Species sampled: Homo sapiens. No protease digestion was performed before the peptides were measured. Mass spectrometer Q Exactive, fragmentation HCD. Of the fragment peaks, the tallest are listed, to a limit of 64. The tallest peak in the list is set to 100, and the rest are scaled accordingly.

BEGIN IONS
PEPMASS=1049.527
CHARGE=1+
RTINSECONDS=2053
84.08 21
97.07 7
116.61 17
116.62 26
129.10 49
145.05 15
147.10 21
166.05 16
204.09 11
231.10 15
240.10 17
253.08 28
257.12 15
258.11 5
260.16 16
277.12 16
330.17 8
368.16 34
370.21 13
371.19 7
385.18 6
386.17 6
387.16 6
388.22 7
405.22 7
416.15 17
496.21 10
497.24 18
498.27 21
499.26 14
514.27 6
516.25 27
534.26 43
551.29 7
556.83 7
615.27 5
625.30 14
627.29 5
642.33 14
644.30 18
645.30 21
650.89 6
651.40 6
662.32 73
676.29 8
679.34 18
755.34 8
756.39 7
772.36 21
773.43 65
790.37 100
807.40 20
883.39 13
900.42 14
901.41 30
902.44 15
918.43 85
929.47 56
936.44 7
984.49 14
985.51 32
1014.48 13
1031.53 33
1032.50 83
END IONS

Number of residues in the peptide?
The peptide has 8 residues.

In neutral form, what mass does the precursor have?
1048.520 Da, found by subtracting 1.00728 from the m/z and multiplying the difference by 1.

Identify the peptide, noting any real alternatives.
  FEKEQQQL [near certain]

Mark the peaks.
- imm. K-NH3, 84.08
- int EQ-H2O, 240.10
- int QQ, 257.12
- int EQ, 258.11
- y2, 260.16
- b2, 277.12
- int EQQ-H2O, 368.16
- y3-H2O, 370.21
- int EQQ, 386.17
- y3, 388.22
- b3, 405.22
- y4-H2O, 498.27
- y4-NH3, 499.26
- int KEQQ, 514.27
- b4-H2O, 516.25
- b4, 534.26
- b5-H2O, 644.30
- b5, 662.32
- y6-NH3, 756.39
- b6-H2O, 772.36
- b6, 790.37
- b7-H2O, 900.42
- b7-NH3, 901.41
- b7, 918.43
- parent-H2O, 1031.53
- parent-NH3, 1032.50

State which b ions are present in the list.
b2, b3, b4, b5, b6 and b7.

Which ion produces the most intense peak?
That peak, m/z 790.37, is b6: the first 6 residues (FEKEQQ), charge 1+.

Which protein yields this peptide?
Integrin beta-7 (ITGB7, P26010), residues 761 to 768.